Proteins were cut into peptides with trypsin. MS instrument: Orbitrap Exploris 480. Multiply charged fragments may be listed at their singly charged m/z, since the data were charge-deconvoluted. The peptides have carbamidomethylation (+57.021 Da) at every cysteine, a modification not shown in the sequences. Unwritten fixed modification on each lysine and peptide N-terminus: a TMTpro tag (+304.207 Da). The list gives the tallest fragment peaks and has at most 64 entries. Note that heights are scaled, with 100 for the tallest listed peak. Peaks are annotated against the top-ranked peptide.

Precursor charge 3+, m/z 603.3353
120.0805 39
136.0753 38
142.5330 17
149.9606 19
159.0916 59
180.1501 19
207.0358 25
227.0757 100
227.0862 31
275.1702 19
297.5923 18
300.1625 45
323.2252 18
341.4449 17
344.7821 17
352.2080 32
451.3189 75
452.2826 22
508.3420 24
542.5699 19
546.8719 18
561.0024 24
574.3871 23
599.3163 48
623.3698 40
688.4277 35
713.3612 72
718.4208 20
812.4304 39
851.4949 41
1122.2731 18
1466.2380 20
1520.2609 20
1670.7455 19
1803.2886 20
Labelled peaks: 451.3189: y1, 508.3420: y2, 623.3698: y3, 452.2826: b1, 599.3163: b2, 713.3612: b3, 812.4304: b4, 120.0805: immonium F
Candidate: FM[Oxidation]NVLM[Oxidation]LDGK, 99%
Molecular formula: C68[13C]14H136N14[15N]4O22S2 | Calculated mass: 1806.9869 Da | Precursor error: -1.6 ppm | Share of listed intensity explained: 32% | Backbone bonds with an ion: 7 of 9 | Observed mass: 1806.984 Da | Residues whose order the peaks leave open: L5-L7